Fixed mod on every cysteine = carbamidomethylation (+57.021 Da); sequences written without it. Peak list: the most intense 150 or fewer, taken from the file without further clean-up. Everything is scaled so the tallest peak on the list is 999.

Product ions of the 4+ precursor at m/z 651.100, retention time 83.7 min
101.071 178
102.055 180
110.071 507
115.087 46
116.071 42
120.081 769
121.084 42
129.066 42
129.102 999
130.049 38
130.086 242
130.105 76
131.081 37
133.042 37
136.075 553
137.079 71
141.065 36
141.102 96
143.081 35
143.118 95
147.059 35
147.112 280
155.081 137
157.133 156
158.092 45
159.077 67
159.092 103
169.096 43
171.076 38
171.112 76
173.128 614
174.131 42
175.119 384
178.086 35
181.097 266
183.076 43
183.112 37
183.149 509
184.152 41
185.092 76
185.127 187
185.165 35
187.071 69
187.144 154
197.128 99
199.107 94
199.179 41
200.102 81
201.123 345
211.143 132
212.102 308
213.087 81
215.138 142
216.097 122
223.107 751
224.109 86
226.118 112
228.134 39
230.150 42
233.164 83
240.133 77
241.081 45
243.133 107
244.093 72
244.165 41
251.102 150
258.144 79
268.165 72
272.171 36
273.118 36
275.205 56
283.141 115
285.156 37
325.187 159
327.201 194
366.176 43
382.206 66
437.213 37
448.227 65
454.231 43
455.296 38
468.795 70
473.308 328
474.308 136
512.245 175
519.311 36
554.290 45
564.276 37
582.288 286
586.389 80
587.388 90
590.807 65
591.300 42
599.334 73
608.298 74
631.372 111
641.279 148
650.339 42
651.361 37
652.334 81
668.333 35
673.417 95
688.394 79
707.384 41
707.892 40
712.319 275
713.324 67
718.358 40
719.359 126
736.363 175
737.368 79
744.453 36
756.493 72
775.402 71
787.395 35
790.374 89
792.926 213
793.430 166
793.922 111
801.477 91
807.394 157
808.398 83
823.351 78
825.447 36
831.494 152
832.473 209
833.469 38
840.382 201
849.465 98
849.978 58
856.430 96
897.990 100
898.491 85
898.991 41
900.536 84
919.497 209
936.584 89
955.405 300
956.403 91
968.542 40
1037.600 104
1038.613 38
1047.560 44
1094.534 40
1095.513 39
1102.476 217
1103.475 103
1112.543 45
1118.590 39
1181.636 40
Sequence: PNIEGAPGAPIGNTFQHVQSLPTKK, 0.99
PTMs: none | Molecular formula: C116H185N33O35 | Backbone bonds with an ion: 17 of 24 | Order not fixed by the main ion series: P1-N2, G5-A6, P7-G8, G12-N13, T14-Q16, P22-T23
Annotated peaks: 101.071 [immonium Q], 102.055 [immonium E], 110.071 [immonium H], 120.081 [immonium F], 121.084 [immonium F 13C], 129.102 [y1-18], 130.086 [y1-17], 130.105 [y1-18 13C], 147.112 [y1], 212.102 [b2], 226.118 [GAP internal], 268.165 [PIG internal], 273.118 [GNT internal], 275.205 [y2], 283.141 [GAPG internal], 285.156 [IGN internal], 325.187 [b3], 327.201 [PTK internal], 382.206 [PIGN internal], 454.231 [b4], 455.296 [y4-18], 473.308 [y4], 474.308 [y4 13C], 519.311 [y9^2], 554.290 [a6], 564.276 [b6-18], 582.288 [b6], 586.389 [y5], 673.417 [y6], 707.384 [y12^2], 707.892 [y12^2 13C], 718.358 [b8-18], 736.363 [b8], 737.368 [b8 13C], 790.374 [b9-17], 792.926 [y14^2], 793.430 [y14^2 13C], 801.477 [y7], 807.394 [b9], 808.398 [b9 13C], 849.465 [y15^2], 897.990 [y16^2], 898.491 [y16^2 13C], 898.991 [y16^2 13C2], 900.536 [y8], 1037.600 [y9]

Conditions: Biological source: Homo sapiens. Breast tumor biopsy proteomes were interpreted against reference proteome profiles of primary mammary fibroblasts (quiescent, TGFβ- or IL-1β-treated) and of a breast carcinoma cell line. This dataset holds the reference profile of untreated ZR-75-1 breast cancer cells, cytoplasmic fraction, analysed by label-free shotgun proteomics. Proteolytic enzyme: trypsin. The fragmentation method was HCD.